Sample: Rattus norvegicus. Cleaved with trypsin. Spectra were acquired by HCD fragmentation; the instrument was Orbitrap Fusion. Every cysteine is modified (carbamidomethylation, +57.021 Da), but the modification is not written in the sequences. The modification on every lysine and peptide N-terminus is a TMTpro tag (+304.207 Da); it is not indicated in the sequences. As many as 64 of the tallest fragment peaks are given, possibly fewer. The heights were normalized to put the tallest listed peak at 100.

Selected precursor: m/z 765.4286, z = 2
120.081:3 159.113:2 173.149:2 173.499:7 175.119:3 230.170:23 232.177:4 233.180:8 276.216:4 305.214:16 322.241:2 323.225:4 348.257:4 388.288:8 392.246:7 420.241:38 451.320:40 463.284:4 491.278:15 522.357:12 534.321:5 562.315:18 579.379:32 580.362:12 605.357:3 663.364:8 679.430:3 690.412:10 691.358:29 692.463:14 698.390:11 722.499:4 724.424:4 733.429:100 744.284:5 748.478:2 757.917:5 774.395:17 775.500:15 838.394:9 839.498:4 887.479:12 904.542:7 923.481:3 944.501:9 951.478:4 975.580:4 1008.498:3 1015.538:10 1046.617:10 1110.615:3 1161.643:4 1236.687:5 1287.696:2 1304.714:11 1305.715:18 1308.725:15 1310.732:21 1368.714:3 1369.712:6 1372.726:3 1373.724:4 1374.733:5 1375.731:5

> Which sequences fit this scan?
  DAAEM(ox)LGAK	near certain

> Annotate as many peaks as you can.
451.320 [y1], 522.357 [y2], 579.379 [y3], 692.463 [y4], 839.498 [y5], 1110.615 [y8], 420.241 [b1], 491.278 [b2], 562.315 [b3], 691.358 [b4], 838.394 [b5], 951.478 [b6], 1008.498 [b7], 775.500 [y5-CH4SO], 904.542 [y6-CH4SO], 975.580 [y7-CH4SO], 1046.617 [y8-CH4SO], 774.395 [b5-CH4SO], 887.479 [b6-CH4SO], 944.501 [b7-CH4SO], 1015.538 [b8-CH4SO], 392.246 [a1], 463.284 [a2], 534.321 [a3], 663.364 [a4], 923.481 [a6], 733.429 [prec-CH4SO++], 305.214 [intact tag]

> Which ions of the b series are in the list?
b1, b2, b3, b4, b5, b6 and b7.

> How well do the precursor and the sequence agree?
The m/z should be 765.4281 in theory, so the error is +0.7 ppm.

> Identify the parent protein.
Kinesin-like protein (Kif3b, A0ABK0LAF7), residues 458 to 466.